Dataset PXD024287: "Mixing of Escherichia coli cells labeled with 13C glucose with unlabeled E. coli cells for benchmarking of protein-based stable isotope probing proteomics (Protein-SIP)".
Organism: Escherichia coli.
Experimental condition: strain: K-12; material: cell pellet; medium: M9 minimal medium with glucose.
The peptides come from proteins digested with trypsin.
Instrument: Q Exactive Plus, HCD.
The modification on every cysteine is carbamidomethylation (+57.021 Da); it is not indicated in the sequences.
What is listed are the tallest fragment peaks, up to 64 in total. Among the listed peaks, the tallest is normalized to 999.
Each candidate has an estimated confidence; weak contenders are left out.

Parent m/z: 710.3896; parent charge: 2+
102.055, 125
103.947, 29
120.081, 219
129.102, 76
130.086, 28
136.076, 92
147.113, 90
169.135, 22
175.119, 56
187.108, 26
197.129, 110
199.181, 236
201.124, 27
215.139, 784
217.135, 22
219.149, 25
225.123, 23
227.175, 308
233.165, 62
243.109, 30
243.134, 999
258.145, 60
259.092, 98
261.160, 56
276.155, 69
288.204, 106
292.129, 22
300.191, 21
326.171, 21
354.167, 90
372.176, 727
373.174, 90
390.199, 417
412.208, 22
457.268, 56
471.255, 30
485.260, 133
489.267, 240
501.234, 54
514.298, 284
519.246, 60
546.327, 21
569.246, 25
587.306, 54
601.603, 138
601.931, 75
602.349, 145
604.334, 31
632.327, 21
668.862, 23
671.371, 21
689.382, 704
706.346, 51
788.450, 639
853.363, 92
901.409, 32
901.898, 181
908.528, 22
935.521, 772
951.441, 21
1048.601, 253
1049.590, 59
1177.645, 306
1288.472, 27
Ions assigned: imm E (102.06) | imm F (120.08) | y1-H2O (129.10) | y1-NH3 (130.09) | y1 (147.11) | internal VS (187.11) | internal SL (201.12) | a2 (215.14) | b2-H2O (225.12) | internal LF-CO (233.17) | b2 (243.13) | y2-H2O (258.15) | internal EE (259.09) | internal LF (261.16) | y2 (276.16) | internal VSL (300.19) | b3-H2O (354.17) | b3 (372.18) | y3-NH3 (373.17) | y3 (390.20) | a4 (457.27) | y4-H2O (471.26) | b4 (485.26) | y4 (489.27) | internal EELF (519.25) | y5 (602.35) | a5 (604.33) | b5 (632.33) | y6-H2O (671.37) | y6 (689.38) | y7 (788.45) | y8 (935.52) | y9 (1048.60) | y10 (1177.65)
Possible sequences: {"LEELFVSLVNEK": "99%"}
Modified residues: none; Molecular formula: C65H106N14O21; Monoisotopic mass: 1418.7657 Da; Protein: Uncharacterized ABC transporter ATP-binding protein YadG (yadG, P36879); Residues: 292-303; Protein's organism: Escherichia coli; Residues whose order the peaks leave open: L1-E2